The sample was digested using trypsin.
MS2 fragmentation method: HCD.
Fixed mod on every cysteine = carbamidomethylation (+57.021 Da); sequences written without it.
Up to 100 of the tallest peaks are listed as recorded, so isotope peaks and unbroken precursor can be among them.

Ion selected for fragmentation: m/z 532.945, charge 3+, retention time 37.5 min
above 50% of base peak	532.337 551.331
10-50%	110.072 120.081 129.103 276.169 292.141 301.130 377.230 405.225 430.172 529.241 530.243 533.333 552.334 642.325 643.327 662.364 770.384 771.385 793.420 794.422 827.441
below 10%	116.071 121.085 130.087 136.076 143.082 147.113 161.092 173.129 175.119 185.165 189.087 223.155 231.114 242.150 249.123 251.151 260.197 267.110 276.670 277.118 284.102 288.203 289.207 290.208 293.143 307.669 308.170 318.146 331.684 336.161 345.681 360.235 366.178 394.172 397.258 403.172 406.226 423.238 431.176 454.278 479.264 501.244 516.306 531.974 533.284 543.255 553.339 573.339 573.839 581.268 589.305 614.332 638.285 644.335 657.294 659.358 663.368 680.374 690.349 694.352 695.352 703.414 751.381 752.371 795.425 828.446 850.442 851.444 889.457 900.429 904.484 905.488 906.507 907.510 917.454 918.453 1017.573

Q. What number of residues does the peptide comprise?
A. The peptide has 13 residues.

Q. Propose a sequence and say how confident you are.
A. YHEVLQFEPGHIK, 99%

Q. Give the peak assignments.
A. y(1) +K (147.113), y(2) +I (260.197), y(3) +H (397.258), y(4) +G (454.278), y(5) +P (551.331), y(5)²⁺ (276.169), y(6) +E (680.374), y(7) +F (827.441), b(2) +YH (301.130), b(3) +E (430.172), b(4) +V (529.241), b(5) +L (642.325), b(6) +Q (770.384), b(7) +F (917.454), y(1)-H2O (129.103), y(1)-NH3 (130.087), y(6)-H2O (662.364), y(6)-H2O²⁺ (331.684), b(6)-H2O (752.371), b(7)-NH3 (900.429), a(4) (501.244), a(5) (614.332), a(7) (889.457), int(HI-CO) (223.155), int(LQ) (242.150), int(FE-CO) (249.123), int(HI) (251.151), int(HE) (267.110), int(FE) (277.118), int(PGH) (292.141), int(GHI) (308.170), int(HEV) (366.178), int(PGHI) (405.225), int(HEVL) (479.264), Imm-H (110.072), Imm-F (120.081), Imm-Y (136.076), Imm-F isotope (121.085), y(5)²⁺ isotope (276.670), int(PGH) isotope (293.143), int(PGHI) isotope (406.226), b(3) isotope (431.176), b(4) isotope (530.243), y(5) isotope (552.334), y(5) 2nd isotope (553.339), b(5) isotope (643.327), b(5) 2nd isotope (644.335), y(6)-H2O isotope (663.368), b(6) isotope (771.385), y(7) isotope (828.446), b(7) isotope (918.453)

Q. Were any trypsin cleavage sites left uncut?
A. Missed sites: 0.

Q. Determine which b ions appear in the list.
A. b2, b3, b4, b5, b6 and b7.

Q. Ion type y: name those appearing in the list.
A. y1, y2, y3, y4, y5, y6 and y7.